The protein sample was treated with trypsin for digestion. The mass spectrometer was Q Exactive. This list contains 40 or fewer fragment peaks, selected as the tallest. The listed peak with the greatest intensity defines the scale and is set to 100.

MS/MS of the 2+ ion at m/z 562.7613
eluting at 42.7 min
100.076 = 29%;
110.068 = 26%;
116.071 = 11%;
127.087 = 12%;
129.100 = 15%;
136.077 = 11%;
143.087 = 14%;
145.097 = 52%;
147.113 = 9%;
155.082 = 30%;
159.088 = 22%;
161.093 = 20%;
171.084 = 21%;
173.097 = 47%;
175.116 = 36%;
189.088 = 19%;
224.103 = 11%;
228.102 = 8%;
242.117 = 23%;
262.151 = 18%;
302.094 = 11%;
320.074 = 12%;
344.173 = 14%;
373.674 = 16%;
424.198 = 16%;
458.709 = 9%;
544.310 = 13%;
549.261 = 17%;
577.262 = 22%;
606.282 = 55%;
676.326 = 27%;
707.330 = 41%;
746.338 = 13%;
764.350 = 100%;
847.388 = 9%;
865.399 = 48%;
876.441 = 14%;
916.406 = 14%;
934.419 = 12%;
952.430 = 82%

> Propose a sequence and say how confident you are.
ATSTGTGGMWR
How sure: 0.99

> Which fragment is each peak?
{"y4": 549.26, "y5 +G": 606.28, "y6 +T": 707.33, "y7 +G": 764.35, "y8 +T": 865.40, "y9 +S": 952.43, "y2-NH3": 344.17, "y7-H2O": 746.34, "y7-H2O++": 373.67, "y8-H2O": 847.39, "y8-H2O++": 424.20, "y9-H2O": 934.42, "b2-H2O": 155.08, "b3-H2O": 242.12, "a2": 145.10, "int. TS-CO": 161.09, "int. TS": 189.09}